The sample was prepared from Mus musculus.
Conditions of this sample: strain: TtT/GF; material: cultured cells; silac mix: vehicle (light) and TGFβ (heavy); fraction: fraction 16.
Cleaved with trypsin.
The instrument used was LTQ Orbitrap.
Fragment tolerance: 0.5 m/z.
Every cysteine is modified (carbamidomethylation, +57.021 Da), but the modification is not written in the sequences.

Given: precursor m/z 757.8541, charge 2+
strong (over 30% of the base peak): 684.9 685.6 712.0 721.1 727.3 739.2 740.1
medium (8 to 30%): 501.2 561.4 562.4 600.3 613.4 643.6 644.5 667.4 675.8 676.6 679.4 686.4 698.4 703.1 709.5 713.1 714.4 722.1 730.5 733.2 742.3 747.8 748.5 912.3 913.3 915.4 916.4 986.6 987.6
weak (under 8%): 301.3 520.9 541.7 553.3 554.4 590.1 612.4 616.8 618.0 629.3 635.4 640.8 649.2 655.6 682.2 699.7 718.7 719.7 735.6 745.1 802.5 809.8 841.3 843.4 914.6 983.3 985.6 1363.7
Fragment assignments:
- 915.4: y9
- 986.6: y10
- 600.3: b5
- 613.4: y5
- 562.4: y11++
- 916.4: y9 isotope
- 714.4: y6 or b7
- 987.6: y10 isotope
- 841.3: y8-NH3
- 553.3: y11-H2O++
- 629.3: a6
Assignment: VEYHAGGSTQNSMK[Label:13C(6)]
Assignment confidence: strong
Other contenders: n/a
Molecular formula: C56[13C]6H97N19O23S
Precursor error: +0.6 ppm
Explained intensity: 15%
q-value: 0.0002
Precursor neutral mass: 1513.694 Da
Order taken from the database: V1-Y3, G6-T9, Q10-K14